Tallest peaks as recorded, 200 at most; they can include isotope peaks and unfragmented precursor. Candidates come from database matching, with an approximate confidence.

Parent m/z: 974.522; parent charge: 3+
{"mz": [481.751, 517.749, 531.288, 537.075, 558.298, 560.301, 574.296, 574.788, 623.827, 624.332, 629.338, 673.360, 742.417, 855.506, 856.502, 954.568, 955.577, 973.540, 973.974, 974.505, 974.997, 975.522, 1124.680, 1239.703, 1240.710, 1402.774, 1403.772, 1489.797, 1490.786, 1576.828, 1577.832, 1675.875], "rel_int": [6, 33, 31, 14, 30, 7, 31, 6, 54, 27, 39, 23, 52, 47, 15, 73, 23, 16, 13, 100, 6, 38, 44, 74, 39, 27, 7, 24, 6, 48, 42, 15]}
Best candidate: ANPNLDKGSHIVVSSYN(+0.98)GIVLLAGQTPR (probable, 90%)
PTMs: deamidation on N17; Monoisotopic mass: 2920.5407 Da; Share of listed intensity explained: 76%; Backbone bonds with an ion: 13 of 27; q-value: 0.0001; Protein: Lipoprotein (PP_1322, Q88N90); Order taken from the database: A1-H10, G18-I19, G24-R28
Peak annotations: 517.75 is b10++, 558.30 is y5, 574.30 is b11++, 623.83 is b12++, 624.33 is b12++ 13C, 629.34 is y6, 673.36 is b13++, 742.42 is y7, 855.51 is y8, 856.50 is y8 13C, 954.57 is y9, 955.58 is y9 13C, 1124.68 is y11, 1239.70 is y12, 1240.71 is y12 13C, 1402.77 is y13, 1403.77 is y13 13C, 1489.80 is y14, 1576.83 is y15, 1577.83 is y15 13C, 1675.88 is y16

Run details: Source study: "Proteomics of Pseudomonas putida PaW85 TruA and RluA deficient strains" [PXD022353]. Origin (species): Pseudomonas putida KT2440. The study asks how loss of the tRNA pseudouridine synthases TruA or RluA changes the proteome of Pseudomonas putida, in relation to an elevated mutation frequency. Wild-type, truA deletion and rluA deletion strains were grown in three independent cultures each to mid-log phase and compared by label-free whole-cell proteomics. The sample: strain: PaW85 (KT2440 isogenic); material: whole cells; genotype: truA deletion; medium: M9 glucose + casamino acids; time: mid-log phase. Digestion was done with trypsin. Spectrometer: LTQ Orbitrap XL.